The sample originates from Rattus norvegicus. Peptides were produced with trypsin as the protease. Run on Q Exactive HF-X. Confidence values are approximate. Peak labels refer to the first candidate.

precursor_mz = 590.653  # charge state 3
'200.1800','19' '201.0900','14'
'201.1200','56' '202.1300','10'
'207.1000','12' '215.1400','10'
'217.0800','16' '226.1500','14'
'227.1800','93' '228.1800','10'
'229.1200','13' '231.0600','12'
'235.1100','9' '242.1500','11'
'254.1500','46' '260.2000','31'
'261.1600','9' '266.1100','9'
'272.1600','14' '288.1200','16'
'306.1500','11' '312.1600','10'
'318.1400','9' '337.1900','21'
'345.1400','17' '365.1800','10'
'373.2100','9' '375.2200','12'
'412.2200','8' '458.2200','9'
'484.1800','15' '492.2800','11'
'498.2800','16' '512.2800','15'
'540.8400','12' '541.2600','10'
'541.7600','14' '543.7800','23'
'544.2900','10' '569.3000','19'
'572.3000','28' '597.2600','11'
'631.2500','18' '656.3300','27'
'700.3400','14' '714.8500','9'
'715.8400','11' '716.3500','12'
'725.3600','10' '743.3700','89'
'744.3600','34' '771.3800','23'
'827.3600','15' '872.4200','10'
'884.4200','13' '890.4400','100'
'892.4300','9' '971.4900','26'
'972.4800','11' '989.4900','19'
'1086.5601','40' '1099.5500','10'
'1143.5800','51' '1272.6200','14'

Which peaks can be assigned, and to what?
y2 = 260.2000; y3 = 375.2200; y4 = 512.2800; y5 = 569.3000; y6 = 656.3300; y7 = 743.3700; y8 = 890.4400; y9 = 989.4900; y10 = 1086.5601; y10++ = 543.7800; y11 = 1143.5800; y11++ = 572.3000; y12 = 1272.6200; y14++ = 715.8400; y7-H2O = 725.3600; y8-H2O = 872.4200; y9-H2O = 971.4900; y9-NH3 = 972.4800; internal GPV = 254.1500; internal ISA = 272.1600; internal SAE = 288.1200; internal SAEG = 345.1400

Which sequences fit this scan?
  IIISAEGPVFSSGHDLK (0.99)

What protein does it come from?
Enoyl-CoA hydratase domain-containing protein 3, mitochondrial (Echdc3, Q3MIE0), residues 94 to 110.

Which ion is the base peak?
m/z 890.4400 = y8; the last 8 residues (FSSGHDLK), charge 1+.

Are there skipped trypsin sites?
None present.

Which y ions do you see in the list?
y2, y3, y4, y5, y6, y7, y8, y9, y10, y11, y12 and y14.